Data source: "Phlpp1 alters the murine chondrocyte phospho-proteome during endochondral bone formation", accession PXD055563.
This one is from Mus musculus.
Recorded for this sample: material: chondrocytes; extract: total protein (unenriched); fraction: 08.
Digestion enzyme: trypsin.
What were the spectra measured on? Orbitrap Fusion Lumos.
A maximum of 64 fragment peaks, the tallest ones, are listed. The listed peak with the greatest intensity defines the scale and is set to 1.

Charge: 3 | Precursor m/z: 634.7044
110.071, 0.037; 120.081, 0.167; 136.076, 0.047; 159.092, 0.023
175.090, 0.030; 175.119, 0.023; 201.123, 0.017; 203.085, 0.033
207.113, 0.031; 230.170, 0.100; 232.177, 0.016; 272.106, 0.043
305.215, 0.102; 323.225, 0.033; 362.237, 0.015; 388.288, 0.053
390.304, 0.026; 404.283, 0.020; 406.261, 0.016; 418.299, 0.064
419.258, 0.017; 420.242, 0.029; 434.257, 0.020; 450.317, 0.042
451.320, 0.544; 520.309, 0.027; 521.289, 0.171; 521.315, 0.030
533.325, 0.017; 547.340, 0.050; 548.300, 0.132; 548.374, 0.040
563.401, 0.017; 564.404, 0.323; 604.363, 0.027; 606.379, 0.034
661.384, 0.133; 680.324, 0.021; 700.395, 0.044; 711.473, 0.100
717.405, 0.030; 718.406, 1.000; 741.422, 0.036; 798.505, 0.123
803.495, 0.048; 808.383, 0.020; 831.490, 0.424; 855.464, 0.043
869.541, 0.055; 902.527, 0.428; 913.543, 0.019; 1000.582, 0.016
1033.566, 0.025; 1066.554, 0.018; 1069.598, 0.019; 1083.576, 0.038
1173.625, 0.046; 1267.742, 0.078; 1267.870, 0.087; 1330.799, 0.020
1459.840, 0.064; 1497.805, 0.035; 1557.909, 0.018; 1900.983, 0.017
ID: [TMTpro]-GGELGLAMASFLK[TMTpro]
Match confidence: 0.99
Molecular formula: C74[13C]14H146N16[15N]4O23S; Explained intensity: 71%; Cleavages seen: 12 of 12
Peak identities: 451.320 (y1), 564.404 (y2), 711.473 (y3), 798.505 (y4), 869.541 (y5), 1000.582 (y6), 362.237 (b1), 419.258 (b2), 548.300 (b3), 661.384 (b4), 718.406 (b5), 831.490 (b6), 902.527 (b7), 1033.566 (b8), 700.395 (b5-H2O), 1173.625 (b10-H2O), 520.309 (a3), 803.495 (a6), 175.090 (AM-CO internal), 203.085 (AM internal), 120.081 (imm(F)), 305.215 (whole tag)